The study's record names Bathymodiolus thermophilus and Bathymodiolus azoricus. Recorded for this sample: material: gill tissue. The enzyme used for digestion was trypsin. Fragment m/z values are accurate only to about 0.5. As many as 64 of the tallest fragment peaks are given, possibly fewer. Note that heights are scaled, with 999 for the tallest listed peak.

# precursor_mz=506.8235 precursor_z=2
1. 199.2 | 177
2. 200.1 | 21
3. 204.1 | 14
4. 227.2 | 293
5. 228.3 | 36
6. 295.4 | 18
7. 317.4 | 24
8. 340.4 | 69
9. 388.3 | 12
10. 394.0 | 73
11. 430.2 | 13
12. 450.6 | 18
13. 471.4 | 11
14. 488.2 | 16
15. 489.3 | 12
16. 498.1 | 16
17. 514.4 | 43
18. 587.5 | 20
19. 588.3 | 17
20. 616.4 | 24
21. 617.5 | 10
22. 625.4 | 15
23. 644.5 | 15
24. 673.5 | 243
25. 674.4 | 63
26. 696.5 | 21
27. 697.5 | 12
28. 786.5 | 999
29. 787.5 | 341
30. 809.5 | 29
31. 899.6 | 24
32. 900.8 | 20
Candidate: ILLGDLALGK
Confidence: confident
PTMs: none; Molecular formula: C47H85N11O13; Theoretical neutral mass: 1011.6328 Da; Explained intensity: 90%; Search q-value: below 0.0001; Precursor neutral mass: 1011.632 Da; Order taken from the database: D5-L6, G9-K10
Peaks accounted for:
1. 199.2 | 177 a2
2. 200.1 | 21 ?
3. 204.1 | 14 y2
4. 227.2 | 293 b2
5. 228.3 | 36 ?
6. 295.4 | 18 ?
7. 317.4 | 24 y3
8. 340.4 | 69 b3
9. 388.3 | 12 y4
10. 394.0 | 73 y8²⁺
11. 430.2 | 13 ?
12. 450.6 | 18 ?
13. 471.4 | 11 ?
14. 488.2 | 16 ?
15. 489.3 | 12 ?
16. 498.1 | 16 ?
17. 514.4 | 43 ?
18. 587.5 | 20 ?
19. 588.3 | 17 ?
20. 616.4 | 24 y6
21. 617.5 | 10 y6 M+1
22. 625.4 | 15 b6
23. 644.5 | 15 ?
24. 673.5 | 243 y7
25. 674.4 | 63 y7 M+1
26. 696.5 | 21 b7
27. 697.5 | 12 b7 M+1
28. 786.5 | 999 y8
29. 787.5 | 341 y8 M+1
30. 809.5 | 29 b8
31. 899.6 | 24 y9
32. 900.8 | 20 ?